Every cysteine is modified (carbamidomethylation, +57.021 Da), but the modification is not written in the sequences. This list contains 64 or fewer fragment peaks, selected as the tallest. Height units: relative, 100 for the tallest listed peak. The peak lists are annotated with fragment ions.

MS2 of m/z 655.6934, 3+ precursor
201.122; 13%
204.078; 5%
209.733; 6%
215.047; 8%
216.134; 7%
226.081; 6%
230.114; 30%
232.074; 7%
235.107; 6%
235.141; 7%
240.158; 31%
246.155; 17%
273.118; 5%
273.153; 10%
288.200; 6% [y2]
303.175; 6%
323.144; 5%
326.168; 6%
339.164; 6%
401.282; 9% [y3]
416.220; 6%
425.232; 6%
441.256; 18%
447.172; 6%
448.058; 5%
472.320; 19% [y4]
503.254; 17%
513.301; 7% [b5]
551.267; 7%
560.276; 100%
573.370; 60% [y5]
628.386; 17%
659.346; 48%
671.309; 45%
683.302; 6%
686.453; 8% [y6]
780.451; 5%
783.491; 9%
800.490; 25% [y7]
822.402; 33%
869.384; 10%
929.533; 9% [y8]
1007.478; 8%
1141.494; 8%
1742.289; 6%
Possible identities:
* AVTQIYASTTENLTAILR: probable, 90%
Modified residues: none
Molecular formula: C86H145N23O29
Precursor mass error: +0.3 ppm
From protein: NAD(P)H-quinone oxidoreductase chain 4 2 (ndhD2, Q8KX53)
Residues the ladder does not order: A1-I5, Y6-T10, L17-R18

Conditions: Organisms in this study: Synechococcus sp. and Picosynechococcus sp. PCC 7002. Conditions of this sample: strain: PCC 7002; material: cells; medium: A+ medium, 37 °C, continuous light; treatment: biotin-phenol 2.5 mM 30 min then H2O2 10 mM 1 min (APEX2 labelling); extract: streptavidin enrichment of biotinylated proteins, on-bead trypsin digest. Proteolytic enzyme: trypsin. Instrument = Q Exactive HF-X. The software merged each recognised isotope cluster into one peak at charge 1.